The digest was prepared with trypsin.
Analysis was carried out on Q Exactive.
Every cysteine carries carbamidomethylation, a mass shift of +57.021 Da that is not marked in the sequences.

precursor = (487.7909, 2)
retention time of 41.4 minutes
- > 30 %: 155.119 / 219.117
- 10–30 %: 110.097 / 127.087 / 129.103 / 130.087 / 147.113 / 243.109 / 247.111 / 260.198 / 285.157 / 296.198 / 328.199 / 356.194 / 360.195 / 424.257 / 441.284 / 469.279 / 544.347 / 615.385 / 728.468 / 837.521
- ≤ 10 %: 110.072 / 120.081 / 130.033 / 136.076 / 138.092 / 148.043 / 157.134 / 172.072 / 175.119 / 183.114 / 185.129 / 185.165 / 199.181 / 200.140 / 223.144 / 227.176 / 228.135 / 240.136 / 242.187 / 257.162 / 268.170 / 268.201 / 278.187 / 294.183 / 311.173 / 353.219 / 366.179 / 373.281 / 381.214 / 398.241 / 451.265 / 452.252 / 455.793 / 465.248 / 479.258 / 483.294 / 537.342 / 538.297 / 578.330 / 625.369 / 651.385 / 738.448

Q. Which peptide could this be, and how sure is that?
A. M(ox)VIAGNLLK
Confidence: 0.99
Other contenders: none close

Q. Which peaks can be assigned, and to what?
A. y1-18 = 129.103 | y1-17 = 130.087 | y1 = 147.113 | b2-64 = 183.114 | a2 = 219.117 | y2-18 = 242.187 | internal AGN = 243.109 | b2 = 247.111 | y2 = 260.198 | internal GNL = 285.157 | b3-64 = 296.198 | internal IAGN = 356.194 | b3 = 360.195 | y3 = 373.281 | internal GNLL = 398.241 | b5-64 = 424.257 | parent-64^2 = 455.793 | b6-64 = 538.297 | y5 = 544.347 | y6 = 615.385 | b7-64 = 651.385 | y7 = 728.468